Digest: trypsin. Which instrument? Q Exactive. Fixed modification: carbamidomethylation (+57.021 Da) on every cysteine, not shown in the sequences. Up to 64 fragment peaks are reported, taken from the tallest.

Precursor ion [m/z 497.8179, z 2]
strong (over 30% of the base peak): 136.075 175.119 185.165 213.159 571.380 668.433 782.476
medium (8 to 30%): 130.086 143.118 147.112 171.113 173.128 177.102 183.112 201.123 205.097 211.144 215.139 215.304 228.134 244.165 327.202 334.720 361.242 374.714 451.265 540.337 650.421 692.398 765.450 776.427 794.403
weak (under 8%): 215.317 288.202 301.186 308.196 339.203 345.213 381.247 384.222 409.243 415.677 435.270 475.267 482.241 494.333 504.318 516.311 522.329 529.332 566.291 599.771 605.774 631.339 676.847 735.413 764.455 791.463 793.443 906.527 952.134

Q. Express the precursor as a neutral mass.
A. 993.621 Da, obtained as 2 × (m/z − 1.00728).

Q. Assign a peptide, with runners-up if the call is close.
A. VLNPPLTLK (prob. 95%)

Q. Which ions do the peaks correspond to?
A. y1-17 130.086 | y1 147.112 | a2 185.165 | int(PL) 211.144 | b2 213.159 | int(LT) 215.139 | int(LN) 228.134 | int(PPL) 308.196 | b3 327.202 | y6^2 334.720 | y3 361.242 | int(PPLT) 409.243 | int(PPLTL) 522.329 | y5 571.380 | y6-18 650.421 | y6 668.433 | y7-17 765.450 | y7 782.476
Likely interfering peptide: GFVYALTPK, 2+, precursor 498.28. Ions: b2 205.097 | y2 244.165 | y3 345.213 | y5 529.332 | y6 692.398 | y7 791.463